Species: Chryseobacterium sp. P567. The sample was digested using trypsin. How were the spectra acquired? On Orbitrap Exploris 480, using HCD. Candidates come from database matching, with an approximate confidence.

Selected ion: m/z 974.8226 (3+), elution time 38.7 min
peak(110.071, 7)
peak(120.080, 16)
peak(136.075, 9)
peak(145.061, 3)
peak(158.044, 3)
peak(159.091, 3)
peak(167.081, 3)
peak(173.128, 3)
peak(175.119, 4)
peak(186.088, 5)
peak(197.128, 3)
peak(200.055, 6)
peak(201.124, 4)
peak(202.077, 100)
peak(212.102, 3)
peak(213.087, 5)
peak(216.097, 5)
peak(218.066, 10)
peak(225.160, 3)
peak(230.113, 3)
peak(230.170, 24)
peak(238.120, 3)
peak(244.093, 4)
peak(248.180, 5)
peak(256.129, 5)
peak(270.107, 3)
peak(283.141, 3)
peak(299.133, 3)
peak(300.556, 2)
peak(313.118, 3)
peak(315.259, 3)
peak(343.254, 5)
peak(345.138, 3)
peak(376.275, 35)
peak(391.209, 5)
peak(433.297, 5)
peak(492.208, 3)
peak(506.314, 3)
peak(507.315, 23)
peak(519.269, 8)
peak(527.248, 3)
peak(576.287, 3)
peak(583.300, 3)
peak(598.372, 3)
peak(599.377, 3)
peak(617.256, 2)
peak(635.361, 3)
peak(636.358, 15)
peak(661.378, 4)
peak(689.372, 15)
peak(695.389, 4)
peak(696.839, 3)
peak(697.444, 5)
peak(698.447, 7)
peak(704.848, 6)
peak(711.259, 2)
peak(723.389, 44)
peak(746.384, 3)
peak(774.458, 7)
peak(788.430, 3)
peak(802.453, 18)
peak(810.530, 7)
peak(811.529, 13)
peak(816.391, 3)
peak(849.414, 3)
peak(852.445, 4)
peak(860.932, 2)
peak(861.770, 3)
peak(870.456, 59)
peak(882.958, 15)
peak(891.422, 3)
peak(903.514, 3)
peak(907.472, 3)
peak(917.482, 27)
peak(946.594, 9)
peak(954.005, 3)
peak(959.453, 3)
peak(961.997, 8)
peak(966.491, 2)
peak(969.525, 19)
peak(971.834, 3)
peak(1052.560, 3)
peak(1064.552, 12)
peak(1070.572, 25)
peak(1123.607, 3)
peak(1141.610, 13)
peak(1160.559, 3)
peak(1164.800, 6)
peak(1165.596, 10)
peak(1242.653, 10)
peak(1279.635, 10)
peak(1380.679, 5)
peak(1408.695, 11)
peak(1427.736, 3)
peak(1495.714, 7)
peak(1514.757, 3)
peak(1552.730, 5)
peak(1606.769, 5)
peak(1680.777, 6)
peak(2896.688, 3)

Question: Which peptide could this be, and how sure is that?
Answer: RYAQGLLDFTNESGQTATVFSEMK(+229.16) - very high, 99%

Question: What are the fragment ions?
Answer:
870.456 y5
723.389 y4
376.275 y1
917.482 b8
1070.572 y7
230.170 intact tag
507.315 y2
969.525 y6
802.453 b7
120.080 Imm-F
689.372 b6
636.358 y3
1141.610 y8
1064.552 b9
1242.653 y9
1279.635 b11
1165.596 b10
136.075 Imm-Y
519.269 b4
1495.714 b13
774.458 a7
704.848 b12++
391.209 b3
216.097 int TN
186.088 int QG
1552.730 b14
661.378 a6
244.093 int NE
201.124 int TV
852.445 y5-H2O
212.102 int QT-H2O
576.287 b5
891.422 b16++
230.113 int QT
173.128 int TV-CO
145.061 int SG
1514.757 y12
1427.736 y11
1052.560 y7-H2O
1123.607 y8-H2O
583.300 b10++
492.208 int FTNE
345.138 int TNE

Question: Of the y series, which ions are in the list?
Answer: y1, y2, y3, y4, y5, y6, y7, y8, y9, y11 and y12.

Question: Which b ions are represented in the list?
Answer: b3, b4, b5, b6, b7, b8, b9, b10, b11, b12, b13, b14 and b16.

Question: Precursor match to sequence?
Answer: The theoretical value, m/z 974.8217, yields a relative error of +0.9 ppm.